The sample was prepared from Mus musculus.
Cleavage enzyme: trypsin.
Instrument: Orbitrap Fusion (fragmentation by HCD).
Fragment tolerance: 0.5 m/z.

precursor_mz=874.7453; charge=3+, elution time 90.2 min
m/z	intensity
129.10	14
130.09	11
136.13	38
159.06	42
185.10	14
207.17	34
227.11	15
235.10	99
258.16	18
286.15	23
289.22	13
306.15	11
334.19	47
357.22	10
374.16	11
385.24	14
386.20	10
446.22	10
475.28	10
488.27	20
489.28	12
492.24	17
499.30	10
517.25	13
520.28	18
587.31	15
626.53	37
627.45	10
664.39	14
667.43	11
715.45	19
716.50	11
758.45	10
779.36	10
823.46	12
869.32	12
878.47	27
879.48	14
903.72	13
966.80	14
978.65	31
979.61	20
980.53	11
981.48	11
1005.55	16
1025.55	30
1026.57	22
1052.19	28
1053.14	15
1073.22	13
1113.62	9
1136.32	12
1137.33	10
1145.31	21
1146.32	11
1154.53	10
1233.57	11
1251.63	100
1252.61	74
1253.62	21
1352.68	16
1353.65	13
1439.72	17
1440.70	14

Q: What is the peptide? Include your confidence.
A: YAVWFGGSMLASTPEFYQVCHTK
Certainty: 0.99

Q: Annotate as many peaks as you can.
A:
y10	1251.63
b2	235.10
y10 isotope	1252.61
b3	334.19
immonium W	159.06
immonium Y	136.13
y10^2+	626.53
a2	207.17
y18^2+	978.65
y8	1025.55
y19^2+	1052.19
y7	878.47
y8 isotope	1026.57
y20^2+	1145.31
y4	488.27
y6	715.45
b4	520.28
y12	1439.72
y11	1352.68
y5	587.31
y12 isotope	1440.70
y3	385.24
y7 isotope	879.48
y1-H2O	129.10
y11 isotope	1353.65
a3	306.15
y6 isotope	716.50
b9-H2O	981.48
b5	667.43
y10-H2O	1233.57
y9	1154.53

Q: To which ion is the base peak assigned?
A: m/z 1251.63 is assigned as y10, that is, the last 10 residues (PEFYQVCHTK), charge 1+.

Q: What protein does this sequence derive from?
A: Actin-related protein 3 (Actr3, Q99JY9), residues 375 to 397.

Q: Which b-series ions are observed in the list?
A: b2, b3, b4 and b5.